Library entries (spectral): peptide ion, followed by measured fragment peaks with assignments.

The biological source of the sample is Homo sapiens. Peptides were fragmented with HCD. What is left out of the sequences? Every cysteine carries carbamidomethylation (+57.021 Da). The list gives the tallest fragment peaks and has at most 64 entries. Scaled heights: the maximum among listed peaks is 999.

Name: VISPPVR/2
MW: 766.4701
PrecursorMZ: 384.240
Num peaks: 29
157.097 58 int. SP-CO
173.128 22 int. IS-CO
175.119 71 y_1
185.092 36 int. SP
185.164 497 a_2
197.128 10 int. PV
201.123 48 int. IS
213.159 131 b_2
234.649 85 y_4++
264.133 12 int. SPP-H2O
269.160 17 y_5-H2O++
278.165 14 y_5++
282.144 13 int. SPP
300.191 19 b_3
325.702 11 y_6-H2O++
354.212 32 y_3-NH3
371.239 147 y_3
381.212 11 int. SPPV
408.259 15
451.265 32 y_4-NH3
468.291 227 y_4
520.287 17
525.313 51
537.313 37 y_5-H2O
538.298 36 y_5-NH3
555.323 999 y_5
565.307 27
650.397 14 y_6-H2O
668.407 83 y_6
Confidence in the match: 0.99

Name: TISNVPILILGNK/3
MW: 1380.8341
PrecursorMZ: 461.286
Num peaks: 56
129.102 34 y_1-H2O
147.113 12 y_1
183.149 37 int. PI-CO
187.145 270 a_2
187.160 13
199.181 44 int. IL-CO
202.083 152 int. SN
211.144 36 int. PI
215.140 91 b_2
227.176 34 int. IL
261.156 17 y_2
272.675 28 y_5++
273.156 11
283.141 11
293.122 12
301.152 62 y_3-NH3
306.672 93
318.178 151 y_3
324.227 30 int. PIL
329.219 31 y_6++
341.018 31
359.029 389
386.972 13
398.204 35 b_4-H2O
400.225 16
401.205 42
403.971 16
414.236 13 y_4-NH3
416.214 53 b_4
419.757 15
427.189 31
429.090 999
431.263 282 y_4
434.288 132 y_8++
444.214 775
445.121 713
447.101 30
480.247 13
483.823 15 y_9++
487.290 30 a_5
497.274 78 b_5-H2O
498.265 44
515.283 246 b_5
544.347 251 y_5
594.325 13 b_6-H2O
612.337 79 b_6
624.376 14
657.432 320 y_6
707.414 18 b_7-H2O
708.403 15
725.422 124 b_7
770.511 63 y_7
820.493 18 b_8-H2O
838.500 61 b_8
867.566 195 y_8
869.565 29
Confidence in the match: 0.99

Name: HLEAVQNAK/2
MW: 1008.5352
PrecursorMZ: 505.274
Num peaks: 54
110.071 596 H immonium
129.102 60 y_1-H2O
132.417 29
147.112 63 y_1
149.045 101
151.042 38
159.857 29
161.665 32
163.379 31
167.055 428
169.051 38
178.134 33
182.324 38
223.155 501 a_2
226.989 35
239.094 90
244.127 59
247.386 47
251.150 574 b_2
273.030 66
281.049 60
283.050 67
299.061 828
300.061 571
301.059 999
302.058 55
332.192 85 y_3
344.975 72
346.973 209
361.026 205
362.180 82 b_3-H2O
400.986 85
416.035 96
417.034 393
418.995 352
419.991 79
451.231 87 b_4
454.972 375
460.249 86 y_4
464.957 964
465.951 205
490.959 67
491.938 55
496.978 50
515.952 104
550.296 92 b_5
559.312 57 y_5
630.351 168 y_6
678.355 232 b_6
741.389 68 y_7-H2O
759.399 630 y_7
872.475 382 y_8
977.963 56
1002.112 67
Confidence in the match: 0.99

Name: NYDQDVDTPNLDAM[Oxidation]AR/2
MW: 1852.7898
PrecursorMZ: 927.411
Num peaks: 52
136.077 75 Y immonium
137.280 29
138.056 32
163.062 38
203.820 36
228.173 65
233.094 37
239.296 32
244.094 70 int. DQ
250.121 473 a_2
261.089 62 b_2-NH3
270.182 44
278.117 342 b_2
279.104 38
279.136 214
310.302 41
324.088 42
341.257 54
359.121 188 int. DQD
376.118 51 b_3-NH3
392.222 48
393.142 209 b_3
393.189 58 y_3
400.234 60 y_4-CH4SO
405.845 163
430.195 48
458.192 64 int. DQDV
464.233 248 y_4
486.160 45
532.169 98
579.257 84 y_5
618.221 49 b_5-H2O
619.387 428
634.862 56
635.875 48
636.231 179 b_5
735.294 57 b_6
839.447 587 y_8-CH4SO
903.440 999 y_8
911.415 58
940.496 260 y_9-CH4SO
941.512 72
1004.501 396 y_9
1055.523 313 y_10-CH4SO
1101.515 87 y_10-H2O
1119.523 687 y_10
1120.511 195
1154.584 85 y_11-CH4SO
1218.589 196 y_11
1269.644 77
1333.617 93 y_12
1752.864 57
Confidence in the match: 0.99

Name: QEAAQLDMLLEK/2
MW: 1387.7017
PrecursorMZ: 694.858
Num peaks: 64
101.071 333 a_1
102.055 137 E immonium
110.072 49
120.081 250
129.066 103
129.102 253 y_1-H2O
130.086 127 y_1-NH3
136.076 79
143.081 116 int. AA
147.113 346 y_1
173.128 98
195.076 159
197.128 50
200.102 175 int. AQ
201.124 88
212.102 170
213.087 166
215.139 85 int. LE-CO
230.114 311 a_2
240.098 186 b_2-H2O
240.134 75
241.081 268 b_2-NH3
243.134 93 int. LE
258.108 354 b_2
258.145 245 y_2-H2O
271.140 116 int. AAQ
276.155 315 y_2
284.124 129
311.135 134 b_3-H2O
312.118 851 b_3-NH3
329.146 175 b_3
355.160 136
357.175 93 int. QLD
360.158 171 int. LDM
382.171 145 b_4-H2O
383.156 337 b_4-NH3
389.239 396 y_3
400.181 125 b_4
473.239 106 int. LDML
486.266 110 y_8-H2O++
502.324 225 y_4
510.223 71
511.217 109 b_5-NH3
584.277 51
624.301 93 b_6-NH3
633.364 314 y_5
677.339 100
685.853 951 parent-H2O++
686.353 999 parent-H2O++ iso1
738.345 186 b_7-H2O
739.337 154
748.390 535 y_6
836.906 101
861.473 596 y_7
869.386 202 b_8-H2O
872.427 120
972.506 316 y_8-NH3
982.476 179
983.459 106
989.528 289 y_8
1060.571 277 y_9
1095.544 123 b_10-H2O
1131.608 383 y_10
1224.590 86 b_11-H2O
Confidence in the match: 0.99